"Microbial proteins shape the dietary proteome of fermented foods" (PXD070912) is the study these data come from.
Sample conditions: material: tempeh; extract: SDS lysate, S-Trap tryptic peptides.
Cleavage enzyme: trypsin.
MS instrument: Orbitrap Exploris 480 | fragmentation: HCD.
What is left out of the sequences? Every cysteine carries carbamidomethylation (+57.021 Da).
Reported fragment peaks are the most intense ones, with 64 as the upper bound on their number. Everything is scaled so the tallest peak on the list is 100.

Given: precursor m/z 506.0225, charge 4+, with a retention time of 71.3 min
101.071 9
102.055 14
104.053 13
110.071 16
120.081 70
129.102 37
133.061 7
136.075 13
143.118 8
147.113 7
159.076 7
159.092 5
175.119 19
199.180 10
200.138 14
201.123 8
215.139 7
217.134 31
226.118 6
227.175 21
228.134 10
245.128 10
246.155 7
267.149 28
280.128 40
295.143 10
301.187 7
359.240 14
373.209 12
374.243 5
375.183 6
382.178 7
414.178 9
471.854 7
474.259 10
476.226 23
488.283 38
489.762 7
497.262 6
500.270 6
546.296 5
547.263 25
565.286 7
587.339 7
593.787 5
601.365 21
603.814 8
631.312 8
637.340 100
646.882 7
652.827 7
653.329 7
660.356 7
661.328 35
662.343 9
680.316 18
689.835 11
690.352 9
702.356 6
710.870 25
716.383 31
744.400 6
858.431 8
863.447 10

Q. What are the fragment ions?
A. 175.119 = y1 +R | 246.155 = y2 +A | 359.240 = y3 +I | 488.283 = y4 +E | 601.365 = y5 +I | 301.187 = y5++ | 228.134 = b2 +NI | 489.762 = b9++ | 546.296 = b10++ +L | 603.814 = b11++ +D | 661.328 = b12++ +D | 200.138 = a2 | 102.055 = immonium E | 110.071 = immonium H

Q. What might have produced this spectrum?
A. NIKHNGNISLDDVIEIAR - very high

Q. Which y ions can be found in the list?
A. y1, y2, y3, y4 and y5.

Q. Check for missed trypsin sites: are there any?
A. The number of missed sites is 1: after K3.